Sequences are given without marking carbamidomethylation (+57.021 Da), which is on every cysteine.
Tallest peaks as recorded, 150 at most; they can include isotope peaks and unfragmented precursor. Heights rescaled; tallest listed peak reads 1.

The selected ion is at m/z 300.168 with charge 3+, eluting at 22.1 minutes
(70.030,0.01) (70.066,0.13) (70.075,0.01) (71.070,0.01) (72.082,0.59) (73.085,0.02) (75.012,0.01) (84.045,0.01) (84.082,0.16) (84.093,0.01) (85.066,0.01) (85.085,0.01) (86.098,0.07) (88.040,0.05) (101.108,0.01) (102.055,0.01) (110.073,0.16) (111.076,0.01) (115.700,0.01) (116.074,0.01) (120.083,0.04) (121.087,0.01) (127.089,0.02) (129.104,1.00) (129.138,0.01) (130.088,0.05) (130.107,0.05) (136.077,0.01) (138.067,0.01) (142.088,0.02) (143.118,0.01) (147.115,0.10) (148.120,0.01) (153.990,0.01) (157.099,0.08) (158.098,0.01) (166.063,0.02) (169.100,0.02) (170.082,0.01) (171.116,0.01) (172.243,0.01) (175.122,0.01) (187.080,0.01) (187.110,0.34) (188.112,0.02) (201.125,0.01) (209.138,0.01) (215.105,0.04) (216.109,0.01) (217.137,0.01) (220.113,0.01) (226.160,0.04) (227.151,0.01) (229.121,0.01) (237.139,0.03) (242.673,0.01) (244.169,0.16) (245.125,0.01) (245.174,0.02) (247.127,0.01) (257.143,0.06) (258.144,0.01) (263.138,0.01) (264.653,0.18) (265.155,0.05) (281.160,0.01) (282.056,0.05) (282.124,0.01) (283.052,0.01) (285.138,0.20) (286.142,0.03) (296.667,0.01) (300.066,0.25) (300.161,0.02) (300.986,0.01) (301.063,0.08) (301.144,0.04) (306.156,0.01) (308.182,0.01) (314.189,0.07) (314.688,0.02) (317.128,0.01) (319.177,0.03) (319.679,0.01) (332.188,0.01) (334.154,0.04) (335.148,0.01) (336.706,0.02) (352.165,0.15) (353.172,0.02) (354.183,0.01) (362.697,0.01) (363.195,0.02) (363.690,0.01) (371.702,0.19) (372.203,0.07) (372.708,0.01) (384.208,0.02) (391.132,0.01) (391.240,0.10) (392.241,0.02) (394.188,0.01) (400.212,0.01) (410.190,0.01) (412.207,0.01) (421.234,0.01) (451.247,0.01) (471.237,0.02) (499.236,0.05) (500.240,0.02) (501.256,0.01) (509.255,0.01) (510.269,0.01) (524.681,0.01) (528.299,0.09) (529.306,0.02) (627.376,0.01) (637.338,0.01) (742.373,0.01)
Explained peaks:
70.07	Imm-P
71.07	Imm-P isotope
72.08	Imm-V
73.09	Imm-V isotope
84.08	Imm-K-NH3
85.09	Imm-K-NH3 isotope
88.04	Imm-D
101.11	Imm-K
110.07	Imm-H
111.08	Imm-H isotope
120.08	Imm-F
121.09	Imm-F isotope
129.10	a2+
130.09	y1-NH3+
130.11	a2+ isotope
147.12	y1+
148.12	y1+ isotope
157.10	b2+
187.11	int VD-CO
188.11	int VD-CO isotope
215.11	int VD
216.11	int VD isotope
226.16	y2-H2O+
237.14	int VH
244.17	y2+
245.17	y2+ isotope
257.14	int HF-CO
258.14	int HF-CO isotope
264.65	y4++
265.16	y4++ isotope
281.16	y7+++
285.14	int HF
286.14	int HF isotope
314.19	y5++
314.69	y5++ isotope
352.17	int DVH
353.17	int DVH isotope
362.70	y6-H2O++
371.70	y6++
372.20	y6++ isotope
372.71	y6++ 2nd isotope
384.21	int VHF
391.24	y3+
392.24	y3+ isotope
421.23	y7++
499.24	int DVHF
500.24	int DVHF isotope
528.30	y4+
529.31	y4+ isotope
Best match: GVDVHFPK - 0.99
Modifications: none | Molecular formula: C42H63N11O11 | Calculated monoisotopic mass: 897.4709 Da | Explained intensity: 80% | Backbone bonds with an ion: 7 of 7 | Protein: Neuroblast differentiation-associated protein AHNAK (AHNAK, Q09666) | Location: 5679-5686 | Species: Homo sapiens | Neutral mass: 897.482 Da | Order not shown by the fragments: none

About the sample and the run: Sample origin: Homo sapiens. Recorded for this sample: strain: HK-2; material: cells; treatment: sodium oxalate. Protease: trypsin. Run on Q Exactive, fragmented with HCD.